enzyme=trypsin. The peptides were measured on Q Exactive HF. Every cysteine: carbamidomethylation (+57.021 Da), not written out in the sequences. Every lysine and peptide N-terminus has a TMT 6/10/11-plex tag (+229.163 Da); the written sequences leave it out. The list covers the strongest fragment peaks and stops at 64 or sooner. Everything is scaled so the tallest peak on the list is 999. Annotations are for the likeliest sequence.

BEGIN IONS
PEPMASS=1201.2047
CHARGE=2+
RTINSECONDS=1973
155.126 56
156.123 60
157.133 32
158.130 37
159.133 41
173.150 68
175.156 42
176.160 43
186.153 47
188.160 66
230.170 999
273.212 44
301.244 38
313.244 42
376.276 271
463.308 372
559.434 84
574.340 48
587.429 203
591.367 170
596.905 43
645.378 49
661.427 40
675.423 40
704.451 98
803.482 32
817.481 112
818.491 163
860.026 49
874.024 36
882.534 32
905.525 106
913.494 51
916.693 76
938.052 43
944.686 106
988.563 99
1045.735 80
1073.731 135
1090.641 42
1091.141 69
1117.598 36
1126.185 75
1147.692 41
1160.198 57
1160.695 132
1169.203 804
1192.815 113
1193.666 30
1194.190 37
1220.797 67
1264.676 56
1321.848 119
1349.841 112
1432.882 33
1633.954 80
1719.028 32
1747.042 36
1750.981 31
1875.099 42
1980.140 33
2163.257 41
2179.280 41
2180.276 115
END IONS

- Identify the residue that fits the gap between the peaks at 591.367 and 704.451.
  The gap amounts to 113.084; the matching residue is leucine or isoleucine (L/I) at residue mass 113.084.

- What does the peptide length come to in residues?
  12 amino acid residues.

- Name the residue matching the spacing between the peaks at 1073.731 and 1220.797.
  Measured gap 147.066 versus residue mass 147.068: a match to phenylalanine (F).

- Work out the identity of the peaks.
  - 376.276: y1 +K
- 463.308: y2 +S
- 591.367: y3 +Q
- 704.451: y4 +L
- 818.491: y5 +N
- 905.525: y6 +S
- 587.429: b1 +K
- 944.686: b2 +K
- 1073.731: b3 +E
- 1220.797: b4 +F
- 1349.841: b5 +E
- 574.340: y3-NH3
- 988.563: y7-CH4SO
- 1117.598: y8-CH4SO
- 1264.676: y9-CH4SO
- 1750.981: y11-CH4SO
- 1432.882: b6-CH4SO
- 1633.954: b8-CH4SO
- 1747.042: b9-CH4SO
- 1875.099: b10-CH4SO
- 559.434: a1
- 916.693: a2
- 1045.735: a3
- 1321.848: a5
- 1169.203: p-CH4SO²⁺
- 230.170: intact tag

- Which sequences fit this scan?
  {"KKEFEM[Oxidation]SNLQSK": 0.99}

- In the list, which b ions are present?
  b1, b2, b3, b4 and b5.

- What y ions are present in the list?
  y1, y2, y3, y4, y5 and y6.

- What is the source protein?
  Myosin-2 (Myh2, G3UW82), residues 1089 to 1100 (shared; other genes: 2).

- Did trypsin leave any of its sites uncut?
  2 in total, after K1 and K2.